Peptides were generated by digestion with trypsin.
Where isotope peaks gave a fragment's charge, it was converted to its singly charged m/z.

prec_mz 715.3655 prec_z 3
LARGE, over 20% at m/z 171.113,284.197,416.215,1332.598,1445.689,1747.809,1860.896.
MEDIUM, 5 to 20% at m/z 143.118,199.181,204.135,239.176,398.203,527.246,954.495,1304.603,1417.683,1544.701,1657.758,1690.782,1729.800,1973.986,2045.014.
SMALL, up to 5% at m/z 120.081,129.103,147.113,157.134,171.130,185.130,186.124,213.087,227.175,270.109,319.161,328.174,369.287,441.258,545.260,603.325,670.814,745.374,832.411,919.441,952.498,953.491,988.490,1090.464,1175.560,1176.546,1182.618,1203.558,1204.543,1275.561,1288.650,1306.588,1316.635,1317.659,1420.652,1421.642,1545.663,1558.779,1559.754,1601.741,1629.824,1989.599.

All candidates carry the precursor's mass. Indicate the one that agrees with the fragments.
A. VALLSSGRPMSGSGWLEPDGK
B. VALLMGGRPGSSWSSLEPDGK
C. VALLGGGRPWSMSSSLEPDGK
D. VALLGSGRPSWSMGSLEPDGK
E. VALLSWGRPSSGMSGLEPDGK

VALLGGGRPWSMSSSLEPDGK, choice C. Matched fragment ions of the b and y series: 13 for A, 14 for B, 16 for C, 13 for D and 12 for E.

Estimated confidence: very strong, 99%
Interpreted peaks:
y17 1747.81
y18 1860.90
y4 416.22
b3 284.20
b2 171.11
y2 204.14
y19 1973.99
y16 1690.78
y20 2045.01
y17-H2O 1729.80
a2 143.12
internal LL-CO 199.18
y5-H2O 527.25
y4-H2O 398.20
y8 832.41
y3 319.16
y9 919.44
y5 545.26
y7 745.37
internal PD 213.09
internal LL 227.18
y2-H2O 186.12
internal AL-CO 157.13
internal PDG 270.11
y1-H2O 129.10
internal GGGR 328.17
y13 1420.65
internal AL 185.13
y1 147.11